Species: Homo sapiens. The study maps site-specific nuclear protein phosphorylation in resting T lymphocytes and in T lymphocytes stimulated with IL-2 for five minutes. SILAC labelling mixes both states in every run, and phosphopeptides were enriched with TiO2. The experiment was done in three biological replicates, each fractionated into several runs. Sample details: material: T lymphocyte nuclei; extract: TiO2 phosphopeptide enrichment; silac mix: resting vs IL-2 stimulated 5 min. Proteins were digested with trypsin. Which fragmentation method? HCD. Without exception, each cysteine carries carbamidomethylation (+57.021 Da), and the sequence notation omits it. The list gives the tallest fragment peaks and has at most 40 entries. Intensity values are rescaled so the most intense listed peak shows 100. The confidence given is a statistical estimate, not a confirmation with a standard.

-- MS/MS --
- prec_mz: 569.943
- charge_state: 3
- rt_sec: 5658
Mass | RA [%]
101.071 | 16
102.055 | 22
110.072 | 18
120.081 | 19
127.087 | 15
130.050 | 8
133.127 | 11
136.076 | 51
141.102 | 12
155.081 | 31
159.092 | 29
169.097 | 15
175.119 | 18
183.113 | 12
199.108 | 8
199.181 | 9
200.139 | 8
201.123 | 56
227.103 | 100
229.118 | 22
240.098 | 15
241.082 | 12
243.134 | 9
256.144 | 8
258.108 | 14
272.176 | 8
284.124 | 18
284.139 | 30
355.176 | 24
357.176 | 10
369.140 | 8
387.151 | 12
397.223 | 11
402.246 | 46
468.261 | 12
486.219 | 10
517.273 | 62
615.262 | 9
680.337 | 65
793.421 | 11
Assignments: 101.071 imm(Q), 102.055 imm(E), 136.076 imm(Y), 175.119 y1, 201.123 a2, 229.118 b2, 240.098 internal QE-H2O, 258.108 internal QE, 357.176 b3, 369.140 internal QEE-H2O, 387.151 internal QEE, 402.246 y3, 486.219 b4, 517.273 y4, 615.262 b5, 680.337 y5, 793.421 y6
Top hit: DLQEEVSNLYN(+0.98)NIR
Match confidence: high
Other possibilities: none
Modifications: deamidation on N11
Cleavages seen: 9 of 13
Taxon: Homo sapiens